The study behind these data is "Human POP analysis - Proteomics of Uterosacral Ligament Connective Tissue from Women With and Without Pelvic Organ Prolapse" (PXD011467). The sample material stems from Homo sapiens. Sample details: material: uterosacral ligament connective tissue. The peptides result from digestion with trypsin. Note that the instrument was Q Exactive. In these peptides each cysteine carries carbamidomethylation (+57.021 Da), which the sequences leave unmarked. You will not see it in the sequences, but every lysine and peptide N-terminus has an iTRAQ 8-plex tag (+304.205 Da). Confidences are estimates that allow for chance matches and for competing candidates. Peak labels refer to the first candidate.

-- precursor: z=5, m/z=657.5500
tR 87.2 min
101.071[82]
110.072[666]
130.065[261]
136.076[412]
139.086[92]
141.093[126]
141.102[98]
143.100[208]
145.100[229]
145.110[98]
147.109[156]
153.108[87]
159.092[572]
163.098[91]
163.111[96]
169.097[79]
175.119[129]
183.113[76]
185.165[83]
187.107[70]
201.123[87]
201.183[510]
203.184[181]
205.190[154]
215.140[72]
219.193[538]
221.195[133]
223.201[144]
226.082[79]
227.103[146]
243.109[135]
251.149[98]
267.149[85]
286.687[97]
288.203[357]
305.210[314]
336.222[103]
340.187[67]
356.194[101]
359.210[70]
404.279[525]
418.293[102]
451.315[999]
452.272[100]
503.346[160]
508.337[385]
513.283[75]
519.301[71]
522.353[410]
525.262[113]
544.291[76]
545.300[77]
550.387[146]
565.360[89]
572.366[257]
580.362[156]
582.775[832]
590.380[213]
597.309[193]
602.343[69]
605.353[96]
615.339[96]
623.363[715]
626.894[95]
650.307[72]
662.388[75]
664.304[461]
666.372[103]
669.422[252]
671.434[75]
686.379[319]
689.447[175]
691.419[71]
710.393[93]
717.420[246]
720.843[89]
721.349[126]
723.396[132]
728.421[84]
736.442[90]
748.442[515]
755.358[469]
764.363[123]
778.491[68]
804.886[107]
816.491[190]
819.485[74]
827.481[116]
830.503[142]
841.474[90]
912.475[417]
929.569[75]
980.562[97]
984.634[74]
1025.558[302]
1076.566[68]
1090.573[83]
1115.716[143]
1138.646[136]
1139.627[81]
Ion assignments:
451.315: y1
580.362: y2
717.420: y3
359.210: y3(2+)
830.503: y4
929.569: y5
545.300: y6(2+)
525.262: b6(2+)
582.775: b7(2+)
664.304: b8(2+)
720.843: b9(2+)
764.363: b10(2+)
755.358: b10-H2O(2+)
804.886: b11-H2O(2+)
356.194: LNQ internal
101.071: imm Q
110.072: imm H
136.076: imm Y
305.210: intact tag
721.349: b9(2+) isotope
Top hit: RMPCAEDYLSVVLNQLCVLHEK isolated at M+1 (prob. 0.80); else RMPCAEDYLSVVLN[Deamidated]QLCVLHEK (prob. 0.05); else none of these (prob. 0.15)
Source protein: Albumin (ALB, P02768)
Organism: Homo sapiens
Measured neutral mass: 3282.714 Da (M+1 peak)